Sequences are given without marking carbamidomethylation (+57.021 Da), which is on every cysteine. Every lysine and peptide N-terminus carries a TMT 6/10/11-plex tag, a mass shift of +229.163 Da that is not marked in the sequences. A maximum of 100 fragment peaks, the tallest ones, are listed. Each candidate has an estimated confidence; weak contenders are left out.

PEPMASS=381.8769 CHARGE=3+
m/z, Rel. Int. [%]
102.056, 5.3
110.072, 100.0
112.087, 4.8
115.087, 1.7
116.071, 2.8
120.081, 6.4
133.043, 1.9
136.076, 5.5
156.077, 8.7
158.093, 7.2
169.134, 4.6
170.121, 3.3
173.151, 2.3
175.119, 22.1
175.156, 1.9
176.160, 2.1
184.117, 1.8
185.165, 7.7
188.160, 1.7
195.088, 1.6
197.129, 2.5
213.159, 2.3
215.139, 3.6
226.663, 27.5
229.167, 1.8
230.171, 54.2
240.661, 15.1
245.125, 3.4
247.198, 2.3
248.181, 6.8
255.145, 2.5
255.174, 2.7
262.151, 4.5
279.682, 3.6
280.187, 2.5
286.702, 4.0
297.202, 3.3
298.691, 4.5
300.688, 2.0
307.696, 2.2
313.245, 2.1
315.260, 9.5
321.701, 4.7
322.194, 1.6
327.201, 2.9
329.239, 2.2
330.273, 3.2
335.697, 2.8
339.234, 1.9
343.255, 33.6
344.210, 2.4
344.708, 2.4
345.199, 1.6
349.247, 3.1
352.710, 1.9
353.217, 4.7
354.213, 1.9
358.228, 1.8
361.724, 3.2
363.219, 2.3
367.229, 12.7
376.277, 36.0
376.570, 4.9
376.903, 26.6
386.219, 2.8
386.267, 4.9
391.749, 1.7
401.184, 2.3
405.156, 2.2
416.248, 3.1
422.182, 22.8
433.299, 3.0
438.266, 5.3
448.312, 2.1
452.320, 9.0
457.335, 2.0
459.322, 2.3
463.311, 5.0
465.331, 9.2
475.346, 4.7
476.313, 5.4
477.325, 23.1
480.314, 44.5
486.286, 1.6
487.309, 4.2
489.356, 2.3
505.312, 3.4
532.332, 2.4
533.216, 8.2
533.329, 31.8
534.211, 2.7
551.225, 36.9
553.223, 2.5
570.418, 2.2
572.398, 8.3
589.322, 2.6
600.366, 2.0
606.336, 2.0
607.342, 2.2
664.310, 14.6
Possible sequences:
1) LHLECSR (confidence 99%)
Modified residues: only the fixed ones
Calculated monoisotopic mass: 1142.6069 Da
Error: +1.7 ppm
Intensity explained: 51%
Backbone bonds with an ion: 6 of 6
Protein's organism: Rattus norvegicus
Residues whose order the peaks leave open: none
Peak assignments: {"imm. H": 110.072, "tag ion": 230.171, "b2+": 480.314, "y4+": 551.225, "b1+": 343.255, "y3+": 422.182, "y1+": 175.119, "b2++": 240.661, "y5+": 664.310, "a1+": 315.260, "a2+": 452.320, "y4-H2O+": 533.216, "y1-NH3+": 158.093, "imm. E": 102.056, "imm. R-NH3": 112.087, "y2+": 262.151, "y2-NH3+": 245.125, "b3++": 297.202, "b4++": 361.724, "y6++": 401.184, "y3-NH3+": 405.156, "imm. C(cam)": 133.043}

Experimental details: The analysed material came from Rattus norvegicus. Sample details: material: adenohypophysis; multiplexed conditions: negative control and GnRH (gonadorelin) treated. Enzyme used for proteolysis: trypsin. The instrument was Q Exactive HF, and the fragmentation method was HCD.